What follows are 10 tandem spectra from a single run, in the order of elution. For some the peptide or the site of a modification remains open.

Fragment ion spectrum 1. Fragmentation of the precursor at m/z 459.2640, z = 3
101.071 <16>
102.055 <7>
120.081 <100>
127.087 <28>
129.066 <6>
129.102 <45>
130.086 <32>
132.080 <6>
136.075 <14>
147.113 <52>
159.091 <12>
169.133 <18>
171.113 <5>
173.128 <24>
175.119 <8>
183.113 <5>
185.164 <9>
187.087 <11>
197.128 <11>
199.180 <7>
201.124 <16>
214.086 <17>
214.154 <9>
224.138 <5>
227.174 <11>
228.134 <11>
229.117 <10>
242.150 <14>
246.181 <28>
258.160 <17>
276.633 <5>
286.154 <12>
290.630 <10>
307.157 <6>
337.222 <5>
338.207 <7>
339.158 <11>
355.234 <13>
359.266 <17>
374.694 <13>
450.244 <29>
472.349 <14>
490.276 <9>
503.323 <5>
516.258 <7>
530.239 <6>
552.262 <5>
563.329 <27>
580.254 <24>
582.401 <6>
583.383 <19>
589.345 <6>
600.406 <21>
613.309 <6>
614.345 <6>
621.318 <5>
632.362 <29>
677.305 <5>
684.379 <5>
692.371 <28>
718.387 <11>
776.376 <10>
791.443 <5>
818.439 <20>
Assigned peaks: none
Likeliest peptide: unidentified

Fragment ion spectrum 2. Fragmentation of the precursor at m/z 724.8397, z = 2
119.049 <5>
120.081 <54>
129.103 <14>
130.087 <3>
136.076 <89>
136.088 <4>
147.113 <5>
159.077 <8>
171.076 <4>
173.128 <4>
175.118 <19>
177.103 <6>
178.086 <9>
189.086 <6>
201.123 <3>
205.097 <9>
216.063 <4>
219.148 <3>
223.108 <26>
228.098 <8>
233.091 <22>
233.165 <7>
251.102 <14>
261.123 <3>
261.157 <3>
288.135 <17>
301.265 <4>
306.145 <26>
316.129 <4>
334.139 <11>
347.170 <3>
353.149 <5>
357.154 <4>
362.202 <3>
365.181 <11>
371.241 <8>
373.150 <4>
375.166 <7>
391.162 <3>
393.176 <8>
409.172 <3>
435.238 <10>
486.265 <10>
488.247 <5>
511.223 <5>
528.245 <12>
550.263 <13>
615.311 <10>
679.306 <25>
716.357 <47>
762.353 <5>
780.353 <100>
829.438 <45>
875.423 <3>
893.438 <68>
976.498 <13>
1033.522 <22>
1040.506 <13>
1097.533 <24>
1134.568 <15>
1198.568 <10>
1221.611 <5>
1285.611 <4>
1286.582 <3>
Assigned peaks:
  175.118 y1 +R
  435.238 y3 +M[Oxidation]I
  550.263 y4 +D
  780.353 y6 +SE[Methyl]
  893.438 y7 +I
  1040.506 y8 +F
  1097.533 y9 +G
  1198.568 y10 +T
  1285.611 y11 +S
  251.102 b2 +YS
  409.172 b4 +TG
  371.241 y3-CH4SO
  486.265 y4-CH4SO
  716.357 y6-CH4SO
  762.353 y6-H2O
  829.438 y7-CH4SO
  875.423 y7-H2O
  1221.611 y11-CH4SO
  233.091 b2-H2O
  334.139 b3-H2O
  391.162 b4-H2O
  223.108 a2
  159.077 int TG
  171.076 int ST-H2O
  173.128 int IS-CO
  177.103 int GF-CO
  189.086 int ST
  201.123 int IS
  205.097 int GF
  233.165 int FI-CO
  261.157 int FI
  288.135 int TGF-H2O
  306.145 int TGF
  393.176 int STGF
  120.081 Imm-F
  136.076 Imm-Y
Likeliest peptide: YSTGFISE[Methyl]DM[Oxidation]IR
Confidence: 0.40

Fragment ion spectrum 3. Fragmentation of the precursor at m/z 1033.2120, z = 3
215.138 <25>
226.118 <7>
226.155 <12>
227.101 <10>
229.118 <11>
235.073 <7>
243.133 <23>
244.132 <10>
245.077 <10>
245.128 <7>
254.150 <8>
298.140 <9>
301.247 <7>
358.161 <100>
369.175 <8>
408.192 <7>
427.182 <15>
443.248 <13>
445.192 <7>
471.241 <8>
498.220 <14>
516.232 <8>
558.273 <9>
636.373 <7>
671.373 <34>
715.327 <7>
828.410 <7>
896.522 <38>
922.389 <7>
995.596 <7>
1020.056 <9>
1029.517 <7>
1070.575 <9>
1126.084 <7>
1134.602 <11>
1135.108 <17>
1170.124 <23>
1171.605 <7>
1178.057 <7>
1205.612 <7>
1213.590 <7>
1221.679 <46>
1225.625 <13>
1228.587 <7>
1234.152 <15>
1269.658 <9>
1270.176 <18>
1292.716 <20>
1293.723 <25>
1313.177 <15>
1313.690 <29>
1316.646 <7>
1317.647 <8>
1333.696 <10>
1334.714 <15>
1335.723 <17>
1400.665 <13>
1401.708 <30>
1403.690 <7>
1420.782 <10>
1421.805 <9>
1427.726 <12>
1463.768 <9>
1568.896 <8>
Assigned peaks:
  671.373 y6
  896.522 y8 +PK
  995.596 y9 +V
  1221.679 y11 +PE
  1292.716 y12 +A
  1020.056 y19(2+)
  1070.575 y20(2+) +T
  1134.602 y21(2+) +Q
  1170.124 y22(2+) +A
  1234.152 y23(2+) +Q
  1269.658 y24(2+) +A
  1313.177 y25(2+) +S
  243.133 b2 +IE
  358.161 b3 +D
  471.241 b4 +L
  558.273 b5 +S
  828.410 b8 +AQA
  244.132 y2-NH3
  1126.084 y21-NH3(2+)
  1225.625 y23-NH3(2+)
  1317.647 b25-NH3(2+)
  215.138 a2
  443.248 a4
  226.155 int PK
  227.101 int PE
  229.118 int DL
  245.077 int ED
  298.140 int APE
  445.192 int EDLS
  636.373 int PKPELA
  1135.108 y21(2+) M+1
  1293.723 y12 M+1
Likeliest peptide: IEDLSAQAQTAAAEQ[Deamidated]FKAPEVPKPELANK as its M+2 isotope
Confidence: 0.80
Alternative assignments: IEDLSAQAQ[Deamidated]TAAAEQFKAPEVPKPELANK as its M+2 isotope (0.10)

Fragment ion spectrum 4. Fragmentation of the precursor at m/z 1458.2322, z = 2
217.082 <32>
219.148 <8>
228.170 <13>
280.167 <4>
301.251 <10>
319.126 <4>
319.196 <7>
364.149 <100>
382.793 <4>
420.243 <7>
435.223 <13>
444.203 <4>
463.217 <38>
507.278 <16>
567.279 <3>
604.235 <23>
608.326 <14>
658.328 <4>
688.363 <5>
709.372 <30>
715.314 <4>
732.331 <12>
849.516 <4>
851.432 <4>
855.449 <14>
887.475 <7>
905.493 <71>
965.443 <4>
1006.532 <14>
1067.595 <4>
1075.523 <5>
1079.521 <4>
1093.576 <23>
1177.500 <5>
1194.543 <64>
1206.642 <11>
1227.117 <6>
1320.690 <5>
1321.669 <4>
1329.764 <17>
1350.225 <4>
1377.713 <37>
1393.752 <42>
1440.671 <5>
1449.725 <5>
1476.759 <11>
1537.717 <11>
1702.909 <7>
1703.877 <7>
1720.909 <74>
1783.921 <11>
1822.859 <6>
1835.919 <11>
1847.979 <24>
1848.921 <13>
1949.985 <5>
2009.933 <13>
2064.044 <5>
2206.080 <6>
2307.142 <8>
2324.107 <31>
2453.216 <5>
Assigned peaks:
  319.196 y3 +ATK
  420.243 y4 +T
  507.278 y5 +S
  608.326 y6 +T
  709.372 y7 +T
  905.493 y9 +PV
  1006.532 y10 +T
  1093.576 y11 +S
  1206.642 y12 +L
  1320.690 y13 +N
  1377.713 y14 +G
  1720.909 y17 +PFV
  1835.919 y18 +D
  1949.985 y19 +N
  2064.044 y20 +N
  2324.107 y22 +PY
  217.082 b2 +SE
  364.149 b3 +F
  463.217 b4 +V
  688.363 b6 +KP
  851.432 b7 +Y
  1079.521 b9 +NN
  1194.543 b10 +D
  1537.717 b13 +PFV
  2009.933 b18
  2206.080 b20 +PV
  2307.142 b21 +T
  887.475 y9-H2O
  1702.909 y17-H2O
  1703.877 y17-NH3
  1177.500 b10-NH3
  435.223 a4
  228.170 int VK
  604.235 int PYNND
Likeliest peptide: SEFVKPYNNDPFVGNLSTPVTTSTATK as its M+1 isotope
Confidence: 0.99

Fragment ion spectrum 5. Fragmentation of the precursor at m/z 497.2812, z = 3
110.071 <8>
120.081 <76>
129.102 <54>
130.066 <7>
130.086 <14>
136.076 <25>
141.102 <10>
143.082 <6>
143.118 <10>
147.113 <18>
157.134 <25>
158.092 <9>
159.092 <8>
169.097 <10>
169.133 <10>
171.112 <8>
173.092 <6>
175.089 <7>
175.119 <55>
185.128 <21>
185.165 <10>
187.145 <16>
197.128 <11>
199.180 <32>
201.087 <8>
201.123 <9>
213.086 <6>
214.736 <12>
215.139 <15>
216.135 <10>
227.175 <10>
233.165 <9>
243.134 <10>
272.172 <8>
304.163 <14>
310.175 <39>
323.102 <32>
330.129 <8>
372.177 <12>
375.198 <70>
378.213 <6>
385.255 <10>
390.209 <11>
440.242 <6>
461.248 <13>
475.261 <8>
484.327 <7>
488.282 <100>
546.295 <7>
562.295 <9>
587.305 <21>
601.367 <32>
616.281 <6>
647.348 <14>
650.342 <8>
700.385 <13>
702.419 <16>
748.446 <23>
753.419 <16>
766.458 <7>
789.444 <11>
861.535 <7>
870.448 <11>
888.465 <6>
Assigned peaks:
  175.119 y1 +R
  304.163 y2 +E
  375.198 y3 +A
  488.282 y4 +L
  601.367 y5 +L
  702.419 y6 +T
  789.444 y7 +S
  216.135 b2 +SK
  587.305 b5 +IEE
  700.385 b6 +L
  888.465 b8 +ST
  158.092 y1-NH3
  870.448 b8-H2O
  372.177 int IEE
Likeliest peptide: SKIEELSTLLAER as its M+1 isotope
Confidence: 0.98

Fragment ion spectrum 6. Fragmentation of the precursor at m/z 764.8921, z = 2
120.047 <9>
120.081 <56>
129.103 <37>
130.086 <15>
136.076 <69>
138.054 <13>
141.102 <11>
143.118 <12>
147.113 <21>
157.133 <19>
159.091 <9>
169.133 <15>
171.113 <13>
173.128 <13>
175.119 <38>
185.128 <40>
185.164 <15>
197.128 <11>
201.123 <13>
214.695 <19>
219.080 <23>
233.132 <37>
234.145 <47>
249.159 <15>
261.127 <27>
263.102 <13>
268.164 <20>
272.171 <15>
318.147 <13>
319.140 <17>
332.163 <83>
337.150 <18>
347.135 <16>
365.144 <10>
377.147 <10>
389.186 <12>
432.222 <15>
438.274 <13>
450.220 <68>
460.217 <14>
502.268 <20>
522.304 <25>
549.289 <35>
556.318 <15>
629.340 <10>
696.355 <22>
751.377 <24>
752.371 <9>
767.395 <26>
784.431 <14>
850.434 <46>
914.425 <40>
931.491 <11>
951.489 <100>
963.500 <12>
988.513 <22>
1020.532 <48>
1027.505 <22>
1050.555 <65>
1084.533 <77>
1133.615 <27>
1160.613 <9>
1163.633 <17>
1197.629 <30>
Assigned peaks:
  175.119 y1 +R
  522.304 y4 +YLA
  751.377 y6 +ND
  850.434 y7 +V
  951.489 y8 +T
  1050.555 y9 +V
  1163.633 y10 +L
  365.144 b4
  347.135 b4-H2O
  460.217 b5-H2O
  337.150 a4
  136.076 Imm-Y
Likeliest peptide: GGSYLVTVNDYLAR as its M+1 isotope
Confidence: 0.99

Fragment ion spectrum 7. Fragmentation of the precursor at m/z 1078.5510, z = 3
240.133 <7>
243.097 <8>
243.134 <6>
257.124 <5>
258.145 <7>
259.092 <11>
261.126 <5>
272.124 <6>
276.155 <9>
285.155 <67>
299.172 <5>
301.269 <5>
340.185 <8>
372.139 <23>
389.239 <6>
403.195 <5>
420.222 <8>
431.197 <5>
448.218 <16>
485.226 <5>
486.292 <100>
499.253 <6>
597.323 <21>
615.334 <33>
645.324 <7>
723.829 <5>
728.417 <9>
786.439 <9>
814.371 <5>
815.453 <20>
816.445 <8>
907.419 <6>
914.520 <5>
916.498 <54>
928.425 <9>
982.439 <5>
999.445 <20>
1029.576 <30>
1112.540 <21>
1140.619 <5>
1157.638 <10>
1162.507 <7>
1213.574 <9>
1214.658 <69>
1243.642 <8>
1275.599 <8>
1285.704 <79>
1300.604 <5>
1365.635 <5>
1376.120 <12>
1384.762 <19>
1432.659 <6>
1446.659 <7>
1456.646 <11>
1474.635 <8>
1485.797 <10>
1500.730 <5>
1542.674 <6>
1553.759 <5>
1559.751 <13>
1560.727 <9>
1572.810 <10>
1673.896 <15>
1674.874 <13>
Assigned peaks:
  276.155 y2 +EK
  389.239 y3 +L
  486.292 y4 +P
  615.334 y5 +E
  728.417 y6 +I
  815.453 y7 +S
  916.498 y8 +T
  1029.576 y9 +I
  1157.638 y10 +Q
  1214.658 y11 +G
  1285.704 y12 +A
  1384.762 y13 +V
  1673.896 y16 +TST
  285.155 b3 +GQV
  448.218 b4 +Y
  1446.659 b14
  723.829 b14(2+)
  1559.751 b15 +I
  258.145 y2-H2O
  597.323 y5-H2O
  1140.619 y10-NH3
  420.222 a4
  243.134 int IE
  257.124 int AGQ
  299.172 int NAI
  340.185 int IEP
  499.253 int PSGEK
Likeliest peptide: GQVYPSGEKSNNNAITSTVAGQITSIEPLEK as its M+1 isotope
Confidence: 0.99

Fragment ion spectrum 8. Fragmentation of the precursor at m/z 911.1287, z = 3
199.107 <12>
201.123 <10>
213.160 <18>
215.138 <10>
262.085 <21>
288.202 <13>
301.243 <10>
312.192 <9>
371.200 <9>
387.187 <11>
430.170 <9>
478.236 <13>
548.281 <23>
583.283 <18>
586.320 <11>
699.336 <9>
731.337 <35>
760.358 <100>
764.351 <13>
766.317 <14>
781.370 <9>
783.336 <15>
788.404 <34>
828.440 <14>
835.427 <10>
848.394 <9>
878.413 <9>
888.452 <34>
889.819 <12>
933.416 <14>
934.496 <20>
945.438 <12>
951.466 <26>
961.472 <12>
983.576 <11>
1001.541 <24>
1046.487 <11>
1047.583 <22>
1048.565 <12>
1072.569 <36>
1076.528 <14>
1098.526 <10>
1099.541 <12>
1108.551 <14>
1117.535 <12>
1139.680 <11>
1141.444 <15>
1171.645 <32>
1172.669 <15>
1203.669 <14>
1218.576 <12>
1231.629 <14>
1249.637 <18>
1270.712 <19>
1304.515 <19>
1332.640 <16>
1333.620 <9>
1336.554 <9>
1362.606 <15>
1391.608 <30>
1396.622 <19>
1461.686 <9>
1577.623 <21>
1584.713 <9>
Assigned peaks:
  1203.669 y11
  371.200 b3 +RVD
  788.404 b8
  951.466 b9 +Y
  1098.526 b10 +F
  764.351 b14(2+)
  1139.680 y11-CH4SO
Likeliest peptide: RVDGGGFVYFEDNAAVIVNVKGEM[Oxidation]K as its M+1 isotope
Confidence: 0.60

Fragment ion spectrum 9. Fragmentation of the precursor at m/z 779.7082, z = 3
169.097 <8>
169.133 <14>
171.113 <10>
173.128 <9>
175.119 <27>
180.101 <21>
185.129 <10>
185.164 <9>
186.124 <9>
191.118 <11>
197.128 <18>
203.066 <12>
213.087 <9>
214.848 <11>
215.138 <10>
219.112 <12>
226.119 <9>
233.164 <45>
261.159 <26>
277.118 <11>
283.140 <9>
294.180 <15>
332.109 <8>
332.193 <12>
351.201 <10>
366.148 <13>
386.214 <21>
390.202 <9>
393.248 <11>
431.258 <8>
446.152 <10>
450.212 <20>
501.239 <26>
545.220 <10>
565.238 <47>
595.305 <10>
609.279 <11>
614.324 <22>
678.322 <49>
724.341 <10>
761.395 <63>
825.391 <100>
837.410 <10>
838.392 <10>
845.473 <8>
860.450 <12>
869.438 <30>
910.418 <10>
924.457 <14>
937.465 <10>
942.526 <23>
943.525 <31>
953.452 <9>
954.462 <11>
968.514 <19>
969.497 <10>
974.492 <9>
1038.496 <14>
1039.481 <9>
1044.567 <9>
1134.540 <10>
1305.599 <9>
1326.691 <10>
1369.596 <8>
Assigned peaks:
  175.119 y1 +R
  450.212 y3 +M[Oxidation]Q
  678.322 y5 +VE
  825.391 y6 +F
  924.457 y7 +V
  261.159 b2 +IF
  390.202 b3 +E
  386.214 y3-CH4SO
  614.324 y5-CH4SO
  761.395 y6-CH4SO
  233.164 a2
Likeliest peptide: IFEEGPPIVADDEVFVEM[Oxidation]QR as its M+1 isotope
Confidence: 0.90

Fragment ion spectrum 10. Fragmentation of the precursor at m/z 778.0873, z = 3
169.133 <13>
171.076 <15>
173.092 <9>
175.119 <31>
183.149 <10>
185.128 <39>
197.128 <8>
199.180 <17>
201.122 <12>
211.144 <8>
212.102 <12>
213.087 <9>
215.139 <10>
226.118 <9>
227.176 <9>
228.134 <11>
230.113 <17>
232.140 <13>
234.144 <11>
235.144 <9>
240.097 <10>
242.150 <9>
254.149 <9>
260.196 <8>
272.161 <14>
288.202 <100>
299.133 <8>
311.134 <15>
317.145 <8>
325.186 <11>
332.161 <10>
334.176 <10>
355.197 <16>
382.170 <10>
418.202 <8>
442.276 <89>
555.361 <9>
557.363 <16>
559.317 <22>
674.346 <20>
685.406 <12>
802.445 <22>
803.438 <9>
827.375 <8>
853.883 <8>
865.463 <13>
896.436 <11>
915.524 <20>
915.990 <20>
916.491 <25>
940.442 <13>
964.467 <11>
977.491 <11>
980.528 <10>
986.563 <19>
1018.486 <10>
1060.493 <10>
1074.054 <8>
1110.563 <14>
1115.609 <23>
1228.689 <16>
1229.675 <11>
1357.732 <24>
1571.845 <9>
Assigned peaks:
  175.119 y1 +R
  288.202 y2 +L
  559.317 y5 +GVD
  674.346 y6 +D
  802.445 y7 +K
  915.524 y8 +L
  986.563 y9 +A
  1115.609 y10 +E
  1228.689 y11 +L
  1357.732 y12 +E
  1571.845 y14 +TI
  865.463 y16(2+) +SA
  915.990 y17(2+) +T
  1074.054 y20(2+) +STQ
  185.128 b2 +AL
  272.161 b3 +S
  254.149 b3-H2O
  355.197 b4-H2O
  173.092 int AT
  197.128 int TI-H2O
  201.122 int LS
  212.102 int TQ-H2O
  215.139 int TI
  230.113 int TQ
  299.133 int STQ-H2O
  317.145 int STQ
  916.491 y17(2+) M+1
Likeliest peptide: ALSTQTSATIELEALKDGVDLR as its M+1 isotope
Confidence: 0.99

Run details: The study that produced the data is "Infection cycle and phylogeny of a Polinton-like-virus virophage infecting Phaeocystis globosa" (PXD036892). The study isolates and characterises a virophage (PgVV-14T) that co-infects the alga Phaeocystis globosa together with the giant virus PgV-14T. Proteomics was done on purified viral particles, a virophage-only lysate, and infected versus control cells at early, middle and late infection (4, 6 and 8 h). Sample conditions: method: Q Exactive HF. Cleavage enzyme: trypsin. Fragmentation by HCD.